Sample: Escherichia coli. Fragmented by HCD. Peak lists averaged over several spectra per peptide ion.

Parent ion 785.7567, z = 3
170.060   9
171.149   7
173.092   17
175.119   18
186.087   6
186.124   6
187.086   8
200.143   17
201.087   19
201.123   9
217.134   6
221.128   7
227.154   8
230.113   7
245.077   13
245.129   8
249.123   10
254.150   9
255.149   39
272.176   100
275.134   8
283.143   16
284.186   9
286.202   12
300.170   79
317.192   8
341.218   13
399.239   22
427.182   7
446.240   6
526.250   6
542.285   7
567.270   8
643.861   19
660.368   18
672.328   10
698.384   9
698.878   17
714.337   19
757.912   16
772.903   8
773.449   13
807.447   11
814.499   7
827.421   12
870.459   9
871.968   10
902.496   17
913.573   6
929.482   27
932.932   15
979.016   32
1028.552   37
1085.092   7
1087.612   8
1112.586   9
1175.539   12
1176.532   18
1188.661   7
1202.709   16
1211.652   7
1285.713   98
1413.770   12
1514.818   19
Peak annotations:
  173.092 internal EA-CO
  175.119 y1
  201.087 internal EA
  201.123 internal VT
  230.113 internal TQ
  245.077 internal DE
  272.176 a2
  300.170 b2
  317.192 y3
  399.239 b3
  446.240 y4
  660.368 y6
  698.384 y12-H2O^2
  698.878 y12-NH3^2
  757.912 y13^2
  773.449 y7
  807.447 y14^2
  871.968 y15^2
  902.496 y8
  929.482 y16^2
  979.016 y17^2
  1028.552 y18^2
  1085.092 y19^2
  1087.612 y9
  1188.661 y10
  1285.713 y11
  1413.770 y12
  1514.818 y13
ID: WLVVDEVTQPTK[Carbamidomethyl]EITLEAAR (98%)
Mods: carbamidomethylation on K12
Molecular formula: C105H171N27O34
Matched intensity: 63%
Protein: Transcription termination/antitermination protein NusA (nusA, P0AFF6)
Residues: 62-81